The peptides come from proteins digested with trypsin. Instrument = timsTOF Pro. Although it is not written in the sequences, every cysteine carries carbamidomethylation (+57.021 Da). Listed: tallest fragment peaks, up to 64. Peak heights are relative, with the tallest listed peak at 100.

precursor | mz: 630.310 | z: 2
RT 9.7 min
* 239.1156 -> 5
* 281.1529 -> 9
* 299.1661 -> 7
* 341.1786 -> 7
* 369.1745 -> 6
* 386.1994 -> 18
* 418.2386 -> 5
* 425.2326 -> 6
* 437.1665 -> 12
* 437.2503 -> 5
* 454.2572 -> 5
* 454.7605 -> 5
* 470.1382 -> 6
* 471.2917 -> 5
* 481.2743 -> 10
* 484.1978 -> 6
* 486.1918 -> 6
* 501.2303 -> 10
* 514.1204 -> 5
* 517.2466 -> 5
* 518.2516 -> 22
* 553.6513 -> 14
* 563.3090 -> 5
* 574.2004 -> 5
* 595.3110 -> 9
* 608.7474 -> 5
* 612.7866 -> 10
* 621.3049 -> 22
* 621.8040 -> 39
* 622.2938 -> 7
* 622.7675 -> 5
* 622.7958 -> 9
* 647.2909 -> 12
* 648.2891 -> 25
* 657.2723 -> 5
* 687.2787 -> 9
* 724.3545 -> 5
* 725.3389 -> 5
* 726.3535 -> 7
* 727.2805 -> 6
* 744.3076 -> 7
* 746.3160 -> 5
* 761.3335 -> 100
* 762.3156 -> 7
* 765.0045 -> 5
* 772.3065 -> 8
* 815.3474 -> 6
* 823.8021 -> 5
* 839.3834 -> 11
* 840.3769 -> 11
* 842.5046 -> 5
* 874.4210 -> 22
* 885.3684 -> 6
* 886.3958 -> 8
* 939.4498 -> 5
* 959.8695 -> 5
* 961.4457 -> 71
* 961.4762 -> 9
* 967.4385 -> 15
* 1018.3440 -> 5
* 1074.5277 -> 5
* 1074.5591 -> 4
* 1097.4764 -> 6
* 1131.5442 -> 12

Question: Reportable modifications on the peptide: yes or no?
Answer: No.

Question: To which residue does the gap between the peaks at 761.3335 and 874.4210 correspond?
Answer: The gap amounts to 113.0875; the matching residue is leucine or isoleucine (L/I) at residue mass 113.0841.

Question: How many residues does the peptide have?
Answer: 11 residues in total.

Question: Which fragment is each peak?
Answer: b3-H2O = 281.1529; b3 = 299.1661; b4-NH3 = 369.1745; b4 = 386.1994; b5-H2O = 481.2743; y4-NH3 = 501.2303; y4 = 518.2516; b6-H2O = 595.3110; parent-H2O++ = 621.3049; parent-NH3++ = 621.8040; y5 = 647.2909; b7-H2O = 724.3545; b7-NH3 = 725.3389; y6-NH3 = 744.3076; y6 = 761.3335; b8-H2O = 839.3834; b8-NH3 = 840.3769; y7 = 874.4210; y8 = 961.4457; b9-H2O = 967.4385; y9 = 1074.5277; y10 = 1131.5442

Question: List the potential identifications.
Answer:
1) QGISINEDQQK	very high

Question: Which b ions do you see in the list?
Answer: b3 and b4.

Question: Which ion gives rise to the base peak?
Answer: m/z 761.3335 represents y6, namely the last 6 residues (NEDQQK), charge 1+.

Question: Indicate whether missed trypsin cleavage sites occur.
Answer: Zero.